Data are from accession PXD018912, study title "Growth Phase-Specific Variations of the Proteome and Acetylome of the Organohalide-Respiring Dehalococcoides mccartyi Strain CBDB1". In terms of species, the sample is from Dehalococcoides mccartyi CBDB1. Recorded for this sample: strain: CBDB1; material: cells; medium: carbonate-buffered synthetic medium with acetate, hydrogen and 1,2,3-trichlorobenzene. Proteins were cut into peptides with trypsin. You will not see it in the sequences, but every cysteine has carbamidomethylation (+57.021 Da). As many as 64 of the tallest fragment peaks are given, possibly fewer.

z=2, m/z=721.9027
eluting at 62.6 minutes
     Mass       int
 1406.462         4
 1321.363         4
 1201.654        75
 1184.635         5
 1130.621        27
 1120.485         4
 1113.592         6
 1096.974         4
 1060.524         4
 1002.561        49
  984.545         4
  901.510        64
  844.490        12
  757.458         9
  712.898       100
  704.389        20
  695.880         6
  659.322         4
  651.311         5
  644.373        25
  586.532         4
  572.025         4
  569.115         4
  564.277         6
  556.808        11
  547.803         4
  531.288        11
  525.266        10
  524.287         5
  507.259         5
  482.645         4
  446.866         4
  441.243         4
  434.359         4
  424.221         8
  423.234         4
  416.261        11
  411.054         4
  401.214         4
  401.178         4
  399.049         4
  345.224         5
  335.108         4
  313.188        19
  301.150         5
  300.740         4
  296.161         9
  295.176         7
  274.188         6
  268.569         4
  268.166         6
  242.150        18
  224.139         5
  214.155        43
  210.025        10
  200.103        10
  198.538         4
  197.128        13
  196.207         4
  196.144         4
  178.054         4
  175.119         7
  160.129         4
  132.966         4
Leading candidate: QIAQTGSILDAAVR 0.99
Modifications: none; Formula: C61H107N19O21; Matched intensity: 77%; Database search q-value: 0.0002; Protein match: Hypothetical periplasmic protein (cbdbA1106, A0A916NZK7); Protein positions: 141-154; Species: Dehalococcoides mccartyi
Annotated peaks: 712.898 -> prec-H2O(2+); 1201.654 -> y12; 901.510 -> y9; 1002.561 -> y10; 214.155 -> a2; 1130.621 -> y11; 644.373 -> y6; 313.188 -> b3; 242.150 -> b2; 844.490 -> y8; 416.261 -> y4; 531.288 -> y5; 556.808 -> y11-H2O(2+); 200.103 -> int AQ; 525.266 -> b5-NH3; 757.458 -> y7; 296.161 -> b3-NH3; 424.221 -> b4-NH3; 175.119 -> y1; 295.176 -> b3-H2O; 274.188 -> y2; 1113.592 -> y11-NH3; 224.139 -> b2-H2O; 301.150 -> int AQT; 345.224 -> y3; 524.287 -> b5-H2O; 1184.635 -> y12-NH3; 423.234 -> b4-H2O; 441.243 -> b4; 984.545 -> y10-H2O